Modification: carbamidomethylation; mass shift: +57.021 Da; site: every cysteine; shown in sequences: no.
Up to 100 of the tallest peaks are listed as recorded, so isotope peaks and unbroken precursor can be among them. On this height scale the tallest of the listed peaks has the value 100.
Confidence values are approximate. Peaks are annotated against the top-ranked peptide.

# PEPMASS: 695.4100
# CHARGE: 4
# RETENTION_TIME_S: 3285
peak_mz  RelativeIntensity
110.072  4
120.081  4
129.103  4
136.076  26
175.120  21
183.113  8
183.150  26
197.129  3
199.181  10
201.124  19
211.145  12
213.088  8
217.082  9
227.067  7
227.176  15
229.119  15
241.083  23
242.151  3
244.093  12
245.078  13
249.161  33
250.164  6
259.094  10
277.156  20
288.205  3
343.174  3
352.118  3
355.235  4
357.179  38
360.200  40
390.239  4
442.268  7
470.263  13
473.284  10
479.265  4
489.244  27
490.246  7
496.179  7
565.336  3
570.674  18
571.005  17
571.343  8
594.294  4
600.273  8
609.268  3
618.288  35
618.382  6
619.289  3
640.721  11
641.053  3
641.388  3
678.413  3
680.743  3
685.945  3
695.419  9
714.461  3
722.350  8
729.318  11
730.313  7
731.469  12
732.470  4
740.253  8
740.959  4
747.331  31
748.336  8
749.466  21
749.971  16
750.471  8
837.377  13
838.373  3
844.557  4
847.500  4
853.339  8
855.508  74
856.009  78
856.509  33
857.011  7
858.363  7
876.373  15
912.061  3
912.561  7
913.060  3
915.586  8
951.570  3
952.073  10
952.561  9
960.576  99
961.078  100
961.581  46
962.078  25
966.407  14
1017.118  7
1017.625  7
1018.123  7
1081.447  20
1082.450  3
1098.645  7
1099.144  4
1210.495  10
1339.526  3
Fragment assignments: 175.120 is y1 +R, 288.205 is y2 +L, 473.284 is y4 +AN, 714.461 is y6 +LK, 749.466 is y13 2+, 855.508 is y15 2+ +PD, 570.674 is y15 3+, 960.576 is y17 2+ +PL, 640.721 is y17 3+, 1017.118 is y18 2+ +I, 678.413 is y18 3+, 1098.645 is y19 2+ +Y, 229.119 is b2 +LD, 357.179 is b3 +Q, 470.263 is b4 +L, 740.959 is y13-NH3 2+, 951.570 is y17-H2O 2+, 952.073 is y17-NH3 2+, 565.336 is b5-H2O, 201.124 is a2, 442.268 is a4, 695.419 is precursor 4+, 183.150 is int IP-CO, 199.181 is int LI-CO, 211.145 is int IP, 213.088 is int PD, 217.082 is int DE-CO, 227.067 is int DE-H2O, 227.176 is int LI, 242.151 is int QL, 244.093 is int DQ, 245.078 is int DE, 249.161 is int IY-CO, 277.156 is int IY, 355.235 is int QLI, 390.239 is int LIY, 136.076 is immonium Y, 250.164 is int IY-CO M+1, 571.005 is y15 3+ M+1, 571.343 is y15 3+ M+2, 641.053 is y17 3+ M+1, 641.388 is y17 3+ M+2, 749.971 is y13 2+ M+1, 750.471 is y13 2+ M+2, 856.009 is y15 2+ M+1, 856.509 is y15 2+ M+2, 857.011 is y15 2+ M+3, 961.078 is y17 2+ M+1, 961.581 is y17 2+ M+2, 962.078 is y17 2+ M+3, 1017.625 is y18 2+ M+1, 1018.123 is y18 2+ M+2, 1099.144 is y19 2+ M+1
Peptide candidates: {"LDQLIYIPLPDEKSRVAILKANLR": 0.99}
Share of listed intensity explained: 69%
Cleavages seen: 12 of 23

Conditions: Material from Homo sapiens was analysed. The digestion used trypsin. These are HCD spectra.